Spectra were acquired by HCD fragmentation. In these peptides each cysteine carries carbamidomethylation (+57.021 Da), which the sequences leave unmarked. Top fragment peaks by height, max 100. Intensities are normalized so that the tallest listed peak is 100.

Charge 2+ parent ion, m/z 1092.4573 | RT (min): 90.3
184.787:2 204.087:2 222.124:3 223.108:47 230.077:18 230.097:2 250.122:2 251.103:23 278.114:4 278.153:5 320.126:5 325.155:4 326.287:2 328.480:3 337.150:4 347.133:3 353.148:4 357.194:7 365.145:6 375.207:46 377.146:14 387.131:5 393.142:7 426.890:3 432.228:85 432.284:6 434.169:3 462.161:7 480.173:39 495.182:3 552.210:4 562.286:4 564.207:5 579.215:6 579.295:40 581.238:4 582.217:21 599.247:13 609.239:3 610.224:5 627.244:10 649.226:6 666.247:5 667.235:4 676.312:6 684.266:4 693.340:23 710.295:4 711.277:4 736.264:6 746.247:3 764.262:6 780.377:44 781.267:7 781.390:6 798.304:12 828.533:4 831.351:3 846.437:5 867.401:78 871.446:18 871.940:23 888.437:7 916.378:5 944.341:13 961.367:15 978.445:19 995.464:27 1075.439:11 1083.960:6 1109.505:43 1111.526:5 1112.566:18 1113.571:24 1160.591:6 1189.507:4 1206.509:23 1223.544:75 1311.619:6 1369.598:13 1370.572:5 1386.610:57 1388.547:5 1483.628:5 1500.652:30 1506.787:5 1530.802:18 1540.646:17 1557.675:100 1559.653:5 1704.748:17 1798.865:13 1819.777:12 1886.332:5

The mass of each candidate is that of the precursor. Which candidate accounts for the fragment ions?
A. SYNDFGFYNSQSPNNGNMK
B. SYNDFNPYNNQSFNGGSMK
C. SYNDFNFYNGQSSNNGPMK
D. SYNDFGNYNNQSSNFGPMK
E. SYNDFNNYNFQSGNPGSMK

D = SYNDFGNYNNQSSNFGPMK.

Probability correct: 99%
Marked peaks:
y14: 1557.675
y4: 432.228
y8: 867.401
y11: 1223.544
y12: 1386.610
a2: 223.108
y3: 375.207
y7: 780.377
y10: 1109.505
y5: 579.295
b4: 480.173
y13: 1500.652
y9: 995.464
y6: 693.340
y11-NH3: 1206.509
b2: 251.103
y9-NH3: 978.445
int ND: 230.077
y15: 1704.748
y14-NH3: 1540.646
b8: 961.367
int NDF: 377.146
y12-NH3: 1369.598
a5: 599.247
b8-NH3: 944.341
b7: 798.304
y16: 1819.777
b5: 627.244
y3-H2O: 357.194
int YND: 393.142
b4-H2O: 462.161
b3: 365.145
y6-NH3: 676.312
b6-H2O: 666.247
int DFG: 320.126
y13-NH3: 1483.628
y2: 278.153
a3: 337.150
b6: 684.266
b6-NH3: 667.235
int YN: 278.114
int NDFG: 434.169
b5-H2O: 609.239
b3-H2O: 347.133